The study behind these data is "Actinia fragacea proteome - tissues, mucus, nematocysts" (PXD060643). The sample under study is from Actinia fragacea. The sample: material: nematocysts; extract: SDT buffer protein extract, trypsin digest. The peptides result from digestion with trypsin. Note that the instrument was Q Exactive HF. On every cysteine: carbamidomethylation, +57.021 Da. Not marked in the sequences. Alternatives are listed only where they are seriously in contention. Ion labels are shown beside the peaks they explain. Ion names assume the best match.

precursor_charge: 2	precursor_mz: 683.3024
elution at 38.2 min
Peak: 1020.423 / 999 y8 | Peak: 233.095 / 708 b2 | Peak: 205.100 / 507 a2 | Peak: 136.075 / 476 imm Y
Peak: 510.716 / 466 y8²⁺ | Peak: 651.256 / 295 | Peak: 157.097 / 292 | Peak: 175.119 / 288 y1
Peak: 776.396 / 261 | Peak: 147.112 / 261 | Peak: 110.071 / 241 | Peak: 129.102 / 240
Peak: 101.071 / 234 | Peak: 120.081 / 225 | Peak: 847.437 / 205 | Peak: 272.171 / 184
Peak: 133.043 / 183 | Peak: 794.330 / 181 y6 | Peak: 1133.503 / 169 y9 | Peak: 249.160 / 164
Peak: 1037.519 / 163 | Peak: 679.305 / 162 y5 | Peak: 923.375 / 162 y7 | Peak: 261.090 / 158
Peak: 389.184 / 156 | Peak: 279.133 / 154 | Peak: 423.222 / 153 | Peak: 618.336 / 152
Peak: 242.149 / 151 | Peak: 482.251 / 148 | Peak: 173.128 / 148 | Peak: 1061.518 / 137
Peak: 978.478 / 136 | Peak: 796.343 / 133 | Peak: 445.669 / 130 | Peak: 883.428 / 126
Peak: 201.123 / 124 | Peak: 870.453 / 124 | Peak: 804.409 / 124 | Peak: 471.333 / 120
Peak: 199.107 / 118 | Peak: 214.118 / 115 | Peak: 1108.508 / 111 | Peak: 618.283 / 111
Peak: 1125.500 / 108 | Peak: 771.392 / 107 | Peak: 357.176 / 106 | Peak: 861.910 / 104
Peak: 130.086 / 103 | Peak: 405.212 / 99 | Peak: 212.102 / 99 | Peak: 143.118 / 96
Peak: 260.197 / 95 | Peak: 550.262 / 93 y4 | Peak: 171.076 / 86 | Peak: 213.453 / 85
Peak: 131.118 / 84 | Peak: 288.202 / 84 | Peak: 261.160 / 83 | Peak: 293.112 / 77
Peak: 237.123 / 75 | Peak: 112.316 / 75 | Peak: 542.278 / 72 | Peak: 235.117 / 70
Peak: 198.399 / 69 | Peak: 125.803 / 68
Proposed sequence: TMLPEDEYPDR
Probability correct: 99%
Calculated mass: 1364.5918 Da | Cleavages seen: 7 of 10 | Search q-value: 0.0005 | From protein: THUMP domain-containing protein 1-like (LOC116307801, A0A6P8J2X1) | Residues: 130-140 | Residues whose order the peaks leave open: T1-M2, Y8-D10